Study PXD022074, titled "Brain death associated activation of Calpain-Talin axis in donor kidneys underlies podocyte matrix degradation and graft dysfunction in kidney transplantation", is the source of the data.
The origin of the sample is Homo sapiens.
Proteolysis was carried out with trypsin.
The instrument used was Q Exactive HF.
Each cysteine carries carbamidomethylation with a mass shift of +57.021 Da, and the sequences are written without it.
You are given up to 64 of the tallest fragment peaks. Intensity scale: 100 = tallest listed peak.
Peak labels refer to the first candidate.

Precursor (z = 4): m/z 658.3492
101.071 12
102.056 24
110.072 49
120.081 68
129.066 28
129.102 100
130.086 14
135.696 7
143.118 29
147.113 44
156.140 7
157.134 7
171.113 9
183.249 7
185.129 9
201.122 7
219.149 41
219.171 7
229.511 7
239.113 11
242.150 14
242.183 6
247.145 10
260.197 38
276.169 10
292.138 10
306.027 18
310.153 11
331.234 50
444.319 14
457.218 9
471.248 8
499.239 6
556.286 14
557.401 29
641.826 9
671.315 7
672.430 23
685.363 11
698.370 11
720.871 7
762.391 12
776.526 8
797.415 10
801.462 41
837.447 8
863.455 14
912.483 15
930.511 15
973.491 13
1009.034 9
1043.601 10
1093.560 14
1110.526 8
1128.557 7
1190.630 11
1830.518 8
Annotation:
147.113 y1 +K
260.197 y2 +L
331.234 y3 +A
444.319 y4 +L
557.401 y5 +L
672.430 y6 +D
801.462 y7 +E
930.511 y8 +E
1043.601 y9 +L
1190.630 y10 +M[Oxidation]
129.066 b2 +AG
242.150 b3 +I
698.370 b7
797.415 b8 +V
685.363 b13(2+)
720.871 b14(2+) +A
129.102 y1-H2O
130.086 y1-NH3
1110.526 b11-H2O
101.071 a2
143.118 int(GI-CO)
157.134 int(IA-CO)
171.113 int(GI)
185.129 int(IA)
219.149 int(FV-CO)
239.113 int(TH)
247.145 int(FV)
292.138 int(ATH-H2O)
310.153 int(ATH)
457.218 int(ATHF)
471.248 int(EDLL)
102.056 immonium E
110.072 immonium H
120.081 immonium F
Ranking:
- AGIATHFVDSEKLAM[Oxidation]LEEDLLALK	very high, 99%
Modified residues: oxidation on M15; Formula: C117H192N28O38S; Precursor error: +0.1 ppm; Source protein: 3-hydroxyisobutyryl-CoA hydrolase, mitochondrial (HIBCH, Q6NVY1); Residues: 210-233